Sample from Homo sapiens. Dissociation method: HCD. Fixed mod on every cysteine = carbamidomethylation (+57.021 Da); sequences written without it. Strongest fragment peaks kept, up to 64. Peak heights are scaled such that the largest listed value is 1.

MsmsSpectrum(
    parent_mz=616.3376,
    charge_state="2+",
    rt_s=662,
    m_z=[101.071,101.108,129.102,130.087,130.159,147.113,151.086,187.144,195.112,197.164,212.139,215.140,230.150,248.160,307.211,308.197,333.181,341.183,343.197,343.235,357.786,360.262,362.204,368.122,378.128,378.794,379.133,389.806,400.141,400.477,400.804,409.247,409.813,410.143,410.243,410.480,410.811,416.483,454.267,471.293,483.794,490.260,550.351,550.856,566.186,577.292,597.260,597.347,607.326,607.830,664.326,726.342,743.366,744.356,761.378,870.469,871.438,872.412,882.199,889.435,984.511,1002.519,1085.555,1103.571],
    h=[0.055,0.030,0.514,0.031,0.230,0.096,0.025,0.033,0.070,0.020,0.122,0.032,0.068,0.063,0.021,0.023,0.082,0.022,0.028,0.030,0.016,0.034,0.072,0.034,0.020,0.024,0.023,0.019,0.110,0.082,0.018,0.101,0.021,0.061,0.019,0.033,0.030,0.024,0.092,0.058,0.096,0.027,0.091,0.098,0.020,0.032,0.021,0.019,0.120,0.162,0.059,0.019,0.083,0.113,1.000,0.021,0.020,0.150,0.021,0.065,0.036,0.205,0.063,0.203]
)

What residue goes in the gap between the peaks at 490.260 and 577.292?
Gap 87.032: serine (S), residue mass 87.032.

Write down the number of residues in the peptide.
Number of residues: 11.

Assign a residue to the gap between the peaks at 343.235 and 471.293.
Between the peaks lies a gap of 128.058, matching glutamine (Q), for which the residue mass is 128.059.

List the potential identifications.
KTLQPSSQNTK [0.99]

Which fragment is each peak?
y1	147.113
y2	248.160
y3	362.204
y4	490.260
y5	577.292
y6	664.326
y7	761.378
y8	889.435
y9	1002.519
y10	1103.571
b2	230.150
b3	343.235
b4	471.293
b8	870.469
b9	984.511
b10	1085.555
y1-H2O	129.102
y1-NH3	130.087
y7-H2O	743.366
y7-NH3	744.356
y8-NH3	872.412
b2-H2O	212.139
b4-NH3	454.267
a1	101.108
parent-H2O^2	607.326
TL-CO internal	187.144
TL internal	215.140
TLQ internal	343.197
Imm-Q	101.071
parent-H2O^2 M+1	607.830